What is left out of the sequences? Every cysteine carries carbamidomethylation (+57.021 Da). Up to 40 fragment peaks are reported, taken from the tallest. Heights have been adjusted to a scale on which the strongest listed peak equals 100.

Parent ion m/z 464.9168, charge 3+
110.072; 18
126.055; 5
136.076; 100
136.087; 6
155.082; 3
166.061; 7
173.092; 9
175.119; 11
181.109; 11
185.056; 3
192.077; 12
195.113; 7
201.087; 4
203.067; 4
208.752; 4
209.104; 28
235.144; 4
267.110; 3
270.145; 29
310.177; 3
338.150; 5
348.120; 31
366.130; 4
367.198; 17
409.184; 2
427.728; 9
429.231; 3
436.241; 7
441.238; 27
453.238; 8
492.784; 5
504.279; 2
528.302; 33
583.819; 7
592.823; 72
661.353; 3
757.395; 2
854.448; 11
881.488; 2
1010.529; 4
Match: AHEALPNRVTER
Est. probability: 0.99
Mods: none; Chemical formula: C58H97N21O19; Theoretical neutral mass: 1391.7270 Da; Neutral mass: 1391.729 Da; Residues whose order the peaks leave open: P6-R8, V9-E11
Peak labels:
m/z 110.072: imm. H
m/z 173.092: internal-EA-CO
m/z 175.119: y_1
m/z 181.109: a_2
m/z 201.087: internal-EA
m/z 209.104: b_2
m/z 267.110: internal-HE
m/z 338.150: b_3
m/z 409.184: b_4
m/z 427.728: y_7-NH3 2+
m/z 436.241: y_7 2+
m/z 441.238: y_11 3+
m/z 492.784: y_8 2+
m/z 504.279: y_4
m/z 528.302: y_9 2+
m/z 583.819: y_10-H2O 2+
m/z 592.823: y_10 2+
m/z 661.353: y_11 2+
m/z 757.395: y_6-NH3
m/z 854.448: y_7-NH3

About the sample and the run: Organism: Homo sapiens. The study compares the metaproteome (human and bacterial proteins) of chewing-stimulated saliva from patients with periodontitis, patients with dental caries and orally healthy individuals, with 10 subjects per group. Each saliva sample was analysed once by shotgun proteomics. Sample conditions: material: stimulated saliva; extract: LysC and trypsin digest; method: nano-LC C18 reversed phase, Q Exactive HF, top12 DDA HCD. The experiment used HCD for fragmentation.